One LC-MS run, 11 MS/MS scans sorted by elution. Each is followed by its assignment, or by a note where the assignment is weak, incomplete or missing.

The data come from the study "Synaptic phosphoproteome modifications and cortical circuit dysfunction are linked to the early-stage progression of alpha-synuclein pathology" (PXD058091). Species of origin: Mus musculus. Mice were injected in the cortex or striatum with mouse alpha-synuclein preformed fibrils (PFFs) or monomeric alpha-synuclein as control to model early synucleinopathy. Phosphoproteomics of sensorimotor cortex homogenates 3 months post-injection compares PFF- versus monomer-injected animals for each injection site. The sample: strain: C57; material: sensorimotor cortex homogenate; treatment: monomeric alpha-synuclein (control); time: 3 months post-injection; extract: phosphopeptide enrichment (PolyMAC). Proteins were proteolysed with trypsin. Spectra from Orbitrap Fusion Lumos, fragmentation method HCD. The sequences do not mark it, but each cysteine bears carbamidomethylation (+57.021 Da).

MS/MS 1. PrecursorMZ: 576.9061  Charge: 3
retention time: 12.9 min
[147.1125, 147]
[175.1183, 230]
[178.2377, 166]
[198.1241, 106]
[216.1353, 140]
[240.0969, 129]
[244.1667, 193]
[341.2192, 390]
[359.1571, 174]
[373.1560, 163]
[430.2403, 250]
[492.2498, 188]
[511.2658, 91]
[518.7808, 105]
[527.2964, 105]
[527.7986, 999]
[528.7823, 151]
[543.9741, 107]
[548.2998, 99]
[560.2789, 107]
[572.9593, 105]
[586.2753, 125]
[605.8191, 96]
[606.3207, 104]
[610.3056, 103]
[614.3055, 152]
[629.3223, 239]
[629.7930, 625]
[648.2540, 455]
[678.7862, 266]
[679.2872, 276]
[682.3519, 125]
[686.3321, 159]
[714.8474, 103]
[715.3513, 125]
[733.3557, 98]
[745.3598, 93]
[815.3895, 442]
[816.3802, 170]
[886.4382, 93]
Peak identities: 147.1125 [y1+ +K]; 244.1667 [y2+ +P]; 341.2192 [y3+ +P]; 629.3223 [y7+]; 815.3895 [y9+ +GE]; 886.4382 [y10+ +A]; 492.2498 [y11++ +P]; 648.2540 [b6-H3PO4+]; 373.1560 [b7-H3PO4++]
Peptide matches: {"SRS(ph)PGT(ph)PAGEGSGSPPK": 0.40, "S(ph)RS(ph)PGTPAGEGSGSPPK": 0.35, "S(ph)RSPGT(ph)PAGEGSGSPPK": 0.15}

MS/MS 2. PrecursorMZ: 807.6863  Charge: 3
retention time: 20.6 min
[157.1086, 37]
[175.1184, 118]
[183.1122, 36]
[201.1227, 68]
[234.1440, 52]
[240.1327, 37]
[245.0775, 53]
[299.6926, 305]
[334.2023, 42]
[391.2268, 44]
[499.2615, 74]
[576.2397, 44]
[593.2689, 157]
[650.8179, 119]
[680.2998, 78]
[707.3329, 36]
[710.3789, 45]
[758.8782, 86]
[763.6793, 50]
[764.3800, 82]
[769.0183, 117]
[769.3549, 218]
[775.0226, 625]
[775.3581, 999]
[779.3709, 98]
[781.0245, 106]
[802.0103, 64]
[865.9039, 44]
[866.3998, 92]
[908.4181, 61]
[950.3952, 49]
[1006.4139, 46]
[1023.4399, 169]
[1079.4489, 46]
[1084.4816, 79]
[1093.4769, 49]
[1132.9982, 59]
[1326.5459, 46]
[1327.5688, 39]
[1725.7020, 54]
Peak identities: 175.1184 [y1+ +R]; 299.6926 [y5++]; 593.2689 [b5+]; 680.2998 [b6+ +S]; 779.3709 [b7+ +V]; 908.4181 [b8+ +E]; 1023.4399 [b9+ +D]; 1326.5459 [b12+ +SSE]; 157.1086 [y1-H2O+]; 334.2023 [y6-H3PO4++]; 391.2268 [y7-H3PO4++]; 499.2615 [y9-H3PO4++]; 650.8179 [y12-H3PO4++]; 865.9039 [y16-H3PO4++]; 576.2397 [b5-NH3+]; 1006.4139 [b9-NH3+]; 1725.7020 [b16-H3PO4+]; 775.0226 [p-H3PO4+++]; 802.0103 [p-NH3+++]; 245.0775 [int. ED]; 775.3581 [p-H3PO4+++ iso1]
Peptide matches: {"RASYDSVEDSSESENS(ph)PVARR": 0.98}
Bonds covered: 8 of 20

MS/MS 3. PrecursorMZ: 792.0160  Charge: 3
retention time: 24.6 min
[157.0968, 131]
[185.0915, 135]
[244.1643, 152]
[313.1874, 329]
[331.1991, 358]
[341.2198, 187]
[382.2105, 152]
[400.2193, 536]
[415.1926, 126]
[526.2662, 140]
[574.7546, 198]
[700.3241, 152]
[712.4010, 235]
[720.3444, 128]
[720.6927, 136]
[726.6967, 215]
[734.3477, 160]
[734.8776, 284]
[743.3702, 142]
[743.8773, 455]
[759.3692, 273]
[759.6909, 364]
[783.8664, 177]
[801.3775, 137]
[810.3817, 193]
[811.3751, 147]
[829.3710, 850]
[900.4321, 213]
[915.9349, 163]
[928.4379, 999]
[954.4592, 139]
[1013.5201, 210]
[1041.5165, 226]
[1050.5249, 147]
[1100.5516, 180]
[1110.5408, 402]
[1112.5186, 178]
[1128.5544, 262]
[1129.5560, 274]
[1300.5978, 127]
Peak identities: 331.1991 [y3+ +PSK]; 810.3817 [y7+]; 185.0915 [b2+ +SP]; 700.3241 [b6+]; 829.3710 [b7+ +E]; 415.1926 [b7++]; 928.4379 [b8+ +V]; 1041.5165 [b9+ +L]; 1128.5544 [b10+ +S]; 313.1874 [y3-H2O+]; 400.2193 [y4-H3PO4+]; 712.4010 [y7-H3PO4+]; 574.7546 [y11-H3PO4++]; 1110.5408 [b10-H2O+]; 157.0968 [a2+]; 801.3775 [a7+]; 1129.5560 [b10+ iso1]
Peptide matches: {"SPERTEEVLSPDGS(ph)PSKS(ph)PSK": 0.80, "SPERTEEVLSPDGS(ph)PSKSPS(ph)K": 0.05}

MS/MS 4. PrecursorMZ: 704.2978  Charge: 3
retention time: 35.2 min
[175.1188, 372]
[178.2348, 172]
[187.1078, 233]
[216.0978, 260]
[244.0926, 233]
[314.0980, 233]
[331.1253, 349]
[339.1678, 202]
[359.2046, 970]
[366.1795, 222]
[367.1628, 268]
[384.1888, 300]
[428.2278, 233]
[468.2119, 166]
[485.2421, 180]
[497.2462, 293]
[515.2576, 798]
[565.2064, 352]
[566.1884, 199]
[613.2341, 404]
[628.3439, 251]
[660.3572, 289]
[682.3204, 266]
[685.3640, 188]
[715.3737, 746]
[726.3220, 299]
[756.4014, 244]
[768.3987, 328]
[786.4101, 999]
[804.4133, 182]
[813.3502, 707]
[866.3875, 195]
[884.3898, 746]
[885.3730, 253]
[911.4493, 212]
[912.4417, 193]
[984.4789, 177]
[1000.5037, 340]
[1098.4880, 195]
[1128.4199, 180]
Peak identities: 175.1188 [y1+ +R]; 359.2046 [y3+ +PS]; 613.2341 [y5+ +SS(ph)]; 726.3220 [y6+ +L]; 813.3502 [y7+ +S]; 884.3898 [y8+ +A]; 1098.4880 [y10+ +DV]; 216.0978 [b2+ +QS]; 1128.4199 [b10+]; 428.2278 [y4-H3PO4+]; 515.2576 [y5-H3PO4+]; 628.3439 [y6-H3PO4+]; 715.3737 [y7-H3PO4+]; 786.4101 [y8-H3PO4+]; 1000.5037 [y10-H3PO4+]; 384.1888 [b4-H3PO4+]; 565.2064 [b5-H2O+]; 566.1884 [b5-NH3+]; 244.0926 [int. QD]; 331.1253 [int. SQD]
Peptide matches: {"QSS(ph)VTSQSQDVASLSS(ph)PSR": 0.65, "QS(ph)SVTSQSQDVASLSS(ph)PSR": 0.15, "QSSVTS(ph)QSQDVASLSS(ph)PSR": 0.05, "QSSVT(ph)SQSQDVASLSS(ph)PSR": 0.05}

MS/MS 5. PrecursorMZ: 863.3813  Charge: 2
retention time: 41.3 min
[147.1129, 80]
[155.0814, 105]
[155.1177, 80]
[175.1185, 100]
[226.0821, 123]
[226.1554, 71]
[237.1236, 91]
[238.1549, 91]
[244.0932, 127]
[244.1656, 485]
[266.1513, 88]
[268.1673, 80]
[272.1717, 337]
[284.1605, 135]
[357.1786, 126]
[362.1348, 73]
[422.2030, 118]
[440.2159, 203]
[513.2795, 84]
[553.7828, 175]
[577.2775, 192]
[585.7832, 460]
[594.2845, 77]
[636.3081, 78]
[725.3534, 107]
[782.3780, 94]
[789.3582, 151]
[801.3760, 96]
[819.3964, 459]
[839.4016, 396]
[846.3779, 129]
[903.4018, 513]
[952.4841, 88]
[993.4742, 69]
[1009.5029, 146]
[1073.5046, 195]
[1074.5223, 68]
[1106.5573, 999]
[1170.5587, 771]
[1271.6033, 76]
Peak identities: 175.1185 [y1+ +R]; 272.1717 [y2+ +P]; 577.2775 [y5+ +SM(ox)A]; 789.3582 [y7+ +PD]; 846.3779 [y8+ +G]; 903.4018 [y9+ +G]; 1073.5046 [y11+ +GL]; 1170.5587 [y12+ +P]; 585.7832 [y12++]; 1271.6033 [y13+ +T]; 636.3081 [y13++]; 513.2795 [y5-CH4SO+]; 725.3534 [y7-CH4SO+]; 782.3780 [y8-CH4SO+]; 839.4016 [y9-CH4SO+]; 952.4841 [y10-CH4SO+]; 1009.5029 [y11-CH4SO+]; 1106.5573 [y12-CH4SO+]; 553.7828 [y12-CH4SO++]; 244.0932 [b3-H3PO4+]; 357.1786 [b4-H3PO4+]; 155.0814 [int. PG]; 268.1673 [int. PGL]
Peptide matches: {"SSS(ph)LTPGLGGPDSM(ox)APR": 0.40, "S(ph)SSLTPGLGGPDSM(ox)APR": 0.30, "SS(ph)SLTPGLGGPDSM(ox)APR": 0.25}

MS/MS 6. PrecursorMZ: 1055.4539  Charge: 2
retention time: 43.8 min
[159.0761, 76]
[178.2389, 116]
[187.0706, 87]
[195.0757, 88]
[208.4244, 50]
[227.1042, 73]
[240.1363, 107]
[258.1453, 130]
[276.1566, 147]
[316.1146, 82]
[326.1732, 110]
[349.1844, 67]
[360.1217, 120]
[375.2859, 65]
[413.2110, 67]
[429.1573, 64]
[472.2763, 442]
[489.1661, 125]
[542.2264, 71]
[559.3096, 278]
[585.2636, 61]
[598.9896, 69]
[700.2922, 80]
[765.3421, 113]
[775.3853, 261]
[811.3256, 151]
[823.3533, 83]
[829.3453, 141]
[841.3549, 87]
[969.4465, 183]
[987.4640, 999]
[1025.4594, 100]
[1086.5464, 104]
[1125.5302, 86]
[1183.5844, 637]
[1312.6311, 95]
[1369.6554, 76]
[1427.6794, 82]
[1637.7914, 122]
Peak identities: 276.1566 [y2+ +EK]; 472.2763 [y4+ +PV]; 559.3096 [y5+ +S]; 775.3853 [y7+ +SE]; 987.4640 [y9+ +PD]; 1086.5464 [y10+ +V]; 1183.5844 [y11+ +P]; 1312.6311 [y12+ +E]; 159.0761 [b2+ +AS]; 258.1453 [y2-H2O+]; 969.4465 [y9-H2O+]; 585.2636 [b6-H3PO4+]; 700.2922 [b7-H3PO4+]; 829.3453 [b8-H3PO4+]; 1025.4594 [b10-H3PO4+]; 227.1042 [int. EP]; 326.1732 [int. EPV]; 360.1217 [int. PM(ox)D]; 489.1661 [int. PM(ox)DE]
Peptide matches: {"ASLS(ph)PM(ox)DEPVPDSESPVEK": 0.98}
Bonds covered: 9 of 18

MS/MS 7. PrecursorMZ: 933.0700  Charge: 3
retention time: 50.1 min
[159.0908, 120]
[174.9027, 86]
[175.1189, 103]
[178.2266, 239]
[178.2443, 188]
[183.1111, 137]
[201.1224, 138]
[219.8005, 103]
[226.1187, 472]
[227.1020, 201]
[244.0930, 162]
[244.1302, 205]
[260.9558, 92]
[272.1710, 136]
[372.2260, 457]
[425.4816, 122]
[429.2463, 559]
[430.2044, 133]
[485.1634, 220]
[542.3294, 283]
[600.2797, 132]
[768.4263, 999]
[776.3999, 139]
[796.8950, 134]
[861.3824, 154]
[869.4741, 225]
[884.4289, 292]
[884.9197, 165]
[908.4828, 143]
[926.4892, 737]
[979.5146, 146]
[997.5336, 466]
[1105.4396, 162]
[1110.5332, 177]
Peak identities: 372.2260 [y3+ +PQK]; 429.2463 [y4+ +G]; 542.3294 [y5+ +L]; 768.4263 [y7+ +PE]; 869.4741 [y8+ +T]; 926.4892 [y9+ +G]; 997.5336 [y10+ +A]; 244.1302 [b2+ +DK]; 430.2044 [b3+ +W]; 861.3824 [b7+]; 1105.4396 [b9+ +ED]; 908.4828 [y9-H2O+]; 979.5146 [y10-H2O+]; 226.1187 [b2-H2O+]; 227.1020 [b2-NH3+]; 600.2797 [b5-H2O+]; 244.0930 [int. DQ]; 159.0908 [Imm-W]
Peptide matches: {"DKWSTDQEDGS(ph)DQDLAGTPELGPQK": 0.85}
Bonds covered: 11 of 24

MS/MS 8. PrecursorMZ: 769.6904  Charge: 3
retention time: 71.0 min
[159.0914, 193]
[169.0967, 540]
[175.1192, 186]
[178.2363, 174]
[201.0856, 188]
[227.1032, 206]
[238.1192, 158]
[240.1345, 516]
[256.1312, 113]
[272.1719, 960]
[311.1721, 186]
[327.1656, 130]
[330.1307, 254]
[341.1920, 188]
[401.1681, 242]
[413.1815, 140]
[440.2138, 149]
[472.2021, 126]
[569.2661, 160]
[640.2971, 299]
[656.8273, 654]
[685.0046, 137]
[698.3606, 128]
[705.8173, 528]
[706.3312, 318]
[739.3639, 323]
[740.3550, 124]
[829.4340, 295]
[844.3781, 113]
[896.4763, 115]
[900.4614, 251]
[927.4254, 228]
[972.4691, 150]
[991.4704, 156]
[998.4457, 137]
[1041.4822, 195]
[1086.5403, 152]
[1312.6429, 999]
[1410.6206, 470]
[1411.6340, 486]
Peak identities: 175.1192 [y1+ +R]; 272.1719 [y2+ +P]; 927.4254 [y7+]; 998.4457 [y8+ +A]; 1410.6206 [y11+ +PEW]; 705.8173 [y11++]; 256.1312 [b3+ +ASP]; 327.1656 [b4+ +A]; 341.1920 [y3-H3PO4+]; 829.4340 [y7-H3PO4+]; 900.4614 [y8-H3PO4+]; 1086.5403 [y9-H3PO4+]; 1312.6429 [y11-H3PO4+]; 656.8273 [y11-H3PO4++]; 238.1192 [b3-H2O+]; 169.0967 [int. PA]; 201.0856 [int. AE]; 227.1032 [int. PE]; 240.1345 [int. PAA]; 311.1721 [int. PAAA]; 330.1307 [int. AEE]; 401.1681 [int. AAEE]; 413.1815 [int. PEW]; 440.2138 [int. PAAAE]; 159.0914 [Imm-W]; 1411.6340 [y11+ iso1]
Peptide matches: {"ASPAAAEEAVPEWASCLKS(ph)PR": 0.90}
Bonds covered: 7 of 20

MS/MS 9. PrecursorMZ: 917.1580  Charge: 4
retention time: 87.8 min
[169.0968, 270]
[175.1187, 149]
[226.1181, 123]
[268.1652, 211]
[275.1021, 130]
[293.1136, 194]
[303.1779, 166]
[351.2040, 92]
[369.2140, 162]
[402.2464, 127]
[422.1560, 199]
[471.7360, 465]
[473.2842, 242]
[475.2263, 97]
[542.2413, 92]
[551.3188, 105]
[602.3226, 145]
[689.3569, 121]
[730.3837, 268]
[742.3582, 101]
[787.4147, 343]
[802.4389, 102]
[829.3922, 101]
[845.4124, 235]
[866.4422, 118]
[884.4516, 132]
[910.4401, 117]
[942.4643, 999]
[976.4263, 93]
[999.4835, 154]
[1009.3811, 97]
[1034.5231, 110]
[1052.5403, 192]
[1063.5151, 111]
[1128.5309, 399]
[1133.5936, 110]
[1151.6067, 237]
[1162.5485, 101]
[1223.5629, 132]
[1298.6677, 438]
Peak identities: 175.1187 [y1+ +R]; 303.1779 [y2+ +Q]; 402.2464 [y3+ +V]; 473.2842 [y4+ +A]; 602.3226 [y5+ +E]; 730.3837 [y6+ +Q]; 845.4124 [y7+ +D]; 942.4643 [y8+ +P]; 471.7360 [y8++]; 1128.5309 [y10+ +GE]; 551.3188 [b6+]; 884.4516 [b9+ +TMT]; 1052.5403 [b11+ +PA]; 1151.6067 [b12+ +V]; 866.4422 [b9-H2O+]; 1133.5936 [b12-H2O+]; 169.0968 [int. PA]; 268.1652 [int. PAV]; 369.2140 [int. TPAV]
Peptide matches: {"GPSPLVTMTPAVPAVT(ph)PVDEES(ph)SDGEPDQEAVQR": 0.55, "GPSPLVTMTPAVPAVT(ph)PVDEESS(ph)DGEPDQEAVQR": 0.25, "GPSPLVTMTPAVPAVTPVDEES(ph)S(ph)DGEPDQEAVQR": 0.05}

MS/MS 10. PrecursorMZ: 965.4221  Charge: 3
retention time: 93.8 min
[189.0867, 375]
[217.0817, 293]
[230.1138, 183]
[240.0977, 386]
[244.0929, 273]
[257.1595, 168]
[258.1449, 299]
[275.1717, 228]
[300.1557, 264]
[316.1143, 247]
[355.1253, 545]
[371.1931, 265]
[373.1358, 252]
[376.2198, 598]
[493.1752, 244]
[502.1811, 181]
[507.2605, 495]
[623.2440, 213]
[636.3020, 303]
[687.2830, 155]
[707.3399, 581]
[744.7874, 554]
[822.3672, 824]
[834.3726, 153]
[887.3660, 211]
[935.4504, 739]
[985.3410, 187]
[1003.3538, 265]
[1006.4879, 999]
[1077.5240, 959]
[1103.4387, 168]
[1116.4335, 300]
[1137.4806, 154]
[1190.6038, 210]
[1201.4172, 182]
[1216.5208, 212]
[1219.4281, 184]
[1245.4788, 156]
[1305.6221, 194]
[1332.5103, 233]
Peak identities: 275.1717 [y2+ +QK]; 376.2198 [y3+ +T]; 507.2605 [y4+ +M]; 636.3020 [y5+ +E]; 707.3399 [y6+ +A]; 822.3672 [y7+ +D]; 935.4504 [y8+ +L]; 1006.4879 [y9+ +A]; 1077.5240 [y10+ +A]; 1190.6038 [y11+ +L]; 217.0817 [b2+ +SE]; 1219.4281 [b12+]; 1332.5103 [b13+ +I]; 257.1595 [y2-H2O+]; 258.1449 [y2-NH3+]; 1201.4172 [b12-H2O+]; 189.0867 [a2+]; 230.1138 [int. TQ]; 244.0929 [int. QD]; 300.1557 [int. DLA]; 316.1143 [int. DAE]; 355.1253 [int. EQD-H2O]; 371.1931 [int. IEQ]; 373.1358 [int. EQD]
Peptide matches: {"SEPSS(ph)PDHGSSAIEQDLAALDAEMTQK": 0.65, "SEPS(ph)SPDHGSSAIEQDLAALDAEMTQK": 0.20, "SEPSSPDHGS(ph)SAIEQDLAALDAEMTQK": 0.15}

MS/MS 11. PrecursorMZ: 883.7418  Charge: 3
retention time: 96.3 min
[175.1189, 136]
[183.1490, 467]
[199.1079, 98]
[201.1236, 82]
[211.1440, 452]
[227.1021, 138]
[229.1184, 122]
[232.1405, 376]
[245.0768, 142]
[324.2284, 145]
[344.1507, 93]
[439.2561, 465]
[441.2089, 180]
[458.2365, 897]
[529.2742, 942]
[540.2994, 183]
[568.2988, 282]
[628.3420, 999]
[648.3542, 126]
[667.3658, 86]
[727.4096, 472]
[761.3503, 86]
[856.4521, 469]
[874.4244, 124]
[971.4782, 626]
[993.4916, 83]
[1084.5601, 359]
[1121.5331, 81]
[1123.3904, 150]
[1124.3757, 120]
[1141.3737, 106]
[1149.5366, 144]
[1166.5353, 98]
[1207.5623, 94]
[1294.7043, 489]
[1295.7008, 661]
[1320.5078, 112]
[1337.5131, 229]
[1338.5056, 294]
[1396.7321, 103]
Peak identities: 175.1189 [y1+ +R]; 232.1405 [y2+ +G]; 458.2365 [y4+ +PE]; 529.2742 [y5+ +A]; 628.3420 [y6+ +V]; 727.4096 [y7+ +V]; 856.4521 [y8+ +E]; 971.4782 [y9+ +D]; 1084.5601 [y10+ +L]; 1294.7043 [y12+ +PL]; 441.2089 [y4-NH3+]; 1337.5131 [b12-H2O+]; 183.1490 [int. PL-CO]; 199.1079 [int. TP]; 201.1236 [int. SL]; 211.1440 [int. PL]; 227.1021 [int. PE]; 229.1184 [int. LD]; 245.0768 [int. ED]; 324.2284 [int. PLL]; 439.2561 [int. PLLD]; 568.2988 [int. PLLDE]; 667.3658 [int. PLLDEV]; 1295.7008 [y12+ iso1]; 1338.5056 [b12-H2O+ iso1]
Peptide matches: {"TGLCS(ph)PEDNSLTPLLDEVVAPEGR": 0.75, "T(ph)GLCSPEDNSLTPLLDEVVAPEGR": 0.05}